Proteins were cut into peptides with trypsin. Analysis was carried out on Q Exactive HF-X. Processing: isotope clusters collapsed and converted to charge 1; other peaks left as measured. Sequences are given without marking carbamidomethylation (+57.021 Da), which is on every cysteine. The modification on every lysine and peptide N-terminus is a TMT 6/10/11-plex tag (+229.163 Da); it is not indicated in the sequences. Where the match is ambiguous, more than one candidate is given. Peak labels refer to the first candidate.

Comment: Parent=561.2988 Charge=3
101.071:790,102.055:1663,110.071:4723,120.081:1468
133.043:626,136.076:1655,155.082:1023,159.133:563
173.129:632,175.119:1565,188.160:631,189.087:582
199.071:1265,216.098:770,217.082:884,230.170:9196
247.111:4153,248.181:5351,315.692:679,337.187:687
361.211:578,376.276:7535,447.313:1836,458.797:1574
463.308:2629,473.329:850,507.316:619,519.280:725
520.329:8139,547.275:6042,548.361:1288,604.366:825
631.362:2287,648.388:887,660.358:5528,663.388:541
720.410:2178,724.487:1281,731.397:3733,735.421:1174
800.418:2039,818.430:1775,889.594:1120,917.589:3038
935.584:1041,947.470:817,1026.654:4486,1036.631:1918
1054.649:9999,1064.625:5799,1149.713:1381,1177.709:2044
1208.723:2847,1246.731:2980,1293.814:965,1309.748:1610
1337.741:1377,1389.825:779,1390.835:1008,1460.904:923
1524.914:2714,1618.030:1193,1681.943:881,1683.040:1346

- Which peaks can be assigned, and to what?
  376.276  y1
463.308  y2
520.329  y3
648.388  y4
735.421  y5
361.211  b1
547.275  b3
660.358  b4
731.397  b5
818.430  b6
947.470  b7
631.362  y4-NH3
315.692  y4-H2O++
800.418  b6-H2O
519.280  a3
101.071  imm. Q
102.055  imm. E
230.170  intact tag

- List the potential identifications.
  MGELASESQGSK
Confidence in the match: secure

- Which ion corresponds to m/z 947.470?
  The peak at m/z 947.470 belongs to b7, i.e. the first 7 residues (MGELASE), charge 1+.